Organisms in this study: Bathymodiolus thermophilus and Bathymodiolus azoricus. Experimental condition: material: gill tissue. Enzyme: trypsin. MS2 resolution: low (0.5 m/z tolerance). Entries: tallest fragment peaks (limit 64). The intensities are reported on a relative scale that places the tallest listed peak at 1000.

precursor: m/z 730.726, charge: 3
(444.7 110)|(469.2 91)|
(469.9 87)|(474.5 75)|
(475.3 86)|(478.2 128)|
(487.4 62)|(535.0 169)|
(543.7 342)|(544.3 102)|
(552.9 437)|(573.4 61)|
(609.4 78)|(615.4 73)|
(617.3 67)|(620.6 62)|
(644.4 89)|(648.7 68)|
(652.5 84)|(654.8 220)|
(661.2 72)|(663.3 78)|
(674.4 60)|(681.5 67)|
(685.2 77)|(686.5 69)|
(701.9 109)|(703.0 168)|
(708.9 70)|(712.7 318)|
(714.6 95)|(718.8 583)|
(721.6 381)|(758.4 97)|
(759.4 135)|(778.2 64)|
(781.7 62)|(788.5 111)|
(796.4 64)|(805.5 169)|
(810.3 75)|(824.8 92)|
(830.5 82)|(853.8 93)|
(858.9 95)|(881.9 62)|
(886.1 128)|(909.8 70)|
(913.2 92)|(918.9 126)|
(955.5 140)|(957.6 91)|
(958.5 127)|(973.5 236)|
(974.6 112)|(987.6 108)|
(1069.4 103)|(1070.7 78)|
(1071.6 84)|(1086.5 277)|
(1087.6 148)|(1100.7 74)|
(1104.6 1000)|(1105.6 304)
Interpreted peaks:
| m/z | ion |
|---|---|
| 805.5 | y7 |
| 1104.6 | y10 +PTT |
| 552.9 | y10++ |
| 758.4 | b8 |
| 973.5 | b11 +GSA |
| 487.4 | b11++ |
| 1086.5 | b12 +L |
| 543.7 | b12++ |
| 955.5 | b11-H2O |
| 535.0 | b12-H2O++ |
| 478.2 | y4-H2O or b11-H2O++ |
| 974.6 | b11 13C |
| 1105.6 | y10 13C |
Possible sequences:
- QIITSGGTGSALPTTPVIDFSK 0.99
Chemical formula: C97H160N24O33; Backbone bonds with an ion: 4 of 21; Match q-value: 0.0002; Precursor neutral mass: 2189.156 Da